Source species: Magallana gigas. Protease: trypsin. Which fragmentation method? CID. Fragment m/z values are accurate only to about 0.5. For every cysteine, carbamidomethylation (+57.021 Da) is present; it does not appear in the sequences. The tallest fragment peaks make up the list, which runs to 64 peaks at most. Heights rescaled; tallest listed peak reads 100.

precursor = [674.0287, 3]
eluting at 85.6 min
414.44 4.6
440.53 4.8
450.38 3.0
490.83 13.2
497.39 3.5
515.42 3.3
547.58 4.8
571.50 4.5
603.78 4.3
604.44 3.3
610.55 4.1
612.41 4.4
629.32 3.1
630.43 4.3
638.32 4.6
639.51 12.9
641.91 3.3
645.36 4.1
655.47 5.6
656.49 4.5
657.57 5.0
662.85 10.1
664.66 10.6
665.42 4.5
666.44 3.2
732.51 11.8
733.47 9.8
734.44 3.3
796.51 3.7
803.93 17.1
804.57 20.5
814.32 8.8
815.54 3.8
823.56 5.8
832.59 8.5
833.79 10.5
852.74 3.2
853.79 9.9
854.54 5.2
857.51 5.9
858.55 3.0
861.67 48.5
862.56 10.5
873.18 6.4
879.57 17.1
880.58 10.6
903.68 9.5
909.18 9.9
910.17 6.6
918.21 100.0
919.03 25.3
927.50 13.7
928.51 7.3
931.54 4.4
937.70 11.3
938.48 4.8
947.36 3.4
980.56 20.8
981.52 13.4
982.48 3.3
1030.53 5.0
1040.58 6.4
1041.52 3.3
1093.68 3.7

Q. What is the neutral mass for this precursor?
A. Take the m/z, subtract 1.00728, multiply what remains by 3, and you get 2019.064 Da.

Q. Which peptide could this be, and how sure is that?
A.
  GKLDGNNDLITFSQKLEK	very high, 99%

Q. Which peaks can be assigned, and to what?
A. y(16)++ at 918.21; y(15)++ at 861.67; y(8) at 980.56; y(14)++ at 803.93; y(7) at 879.57; b(9) at 927.50; y(8) isotope at 981.52; y(8)++ at 490.83; y(6) at 732.51; b(17)++ at 937.70; y(7) isotope at 880.58; y(16)-H2O++ at 909.18; b(8) at 814.32; b(10) at 1040.58; b(16)++ at 873.18; b(11)++ at 571.50; y(9) at 1093.68; b(10) isotope at 1041.52